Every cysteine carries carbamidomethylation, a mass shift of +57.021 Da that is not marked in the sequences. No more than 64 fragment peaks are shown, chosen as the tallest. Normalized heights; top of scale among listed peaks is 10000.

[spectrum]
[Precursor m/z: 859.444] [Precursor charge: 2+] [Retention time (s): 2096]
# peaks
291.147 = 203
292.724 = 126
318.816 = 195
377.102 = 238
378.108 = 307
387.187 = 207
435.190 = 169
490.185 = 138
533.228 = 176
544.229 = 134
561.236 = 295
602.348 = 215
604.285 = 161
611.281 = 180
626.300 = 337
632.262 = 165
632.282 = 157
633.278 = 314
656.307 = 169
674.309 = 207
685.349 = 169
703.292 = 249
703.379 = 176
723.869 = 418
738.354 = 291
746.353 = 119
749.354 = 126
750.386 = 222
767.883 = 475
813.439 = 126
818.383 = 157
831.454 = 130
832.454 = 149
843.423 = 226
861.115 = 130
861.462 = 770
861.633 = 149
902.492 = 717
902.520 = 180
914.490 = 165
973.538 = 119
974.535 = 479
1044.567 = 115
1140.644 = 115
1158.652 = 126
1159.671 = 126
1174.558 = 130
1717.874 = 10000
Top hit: LASECLAAAKEEGAAVK
Confidence: 0.90
Molecular formula: C72H124N20O26S | Calculated monoisotopic mass: 1716.8716 Da | Share of listed intensity explained: 62% | Bond coverage: 6 of 16 | Protein: Small ribosomal subunit protein uS7 (rpsG, A5FMY4) | Observed mass: 1716.873 Da | Order taken from the database: L1-S3, E4-C5, K10-K17
Identified fragments: 831.454 is y8 | 902.492 is y9 | 973.538 is y10 | 1044.567 is y11 | 723.869 is y14^2+ | 561.236 is b5 | 674.309 is b6 | 685.349 is y7-18 | 813.439 is y8-18 | 1140.644 is y12-17 | 656.307 is b6-18 | 1717.874 is precursor

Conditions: The sample originates from Flavobacterium johnsoniae. The sample: medium: CYE medium. For digestion, trypsin was used. Data acquired on timsTOF Pro.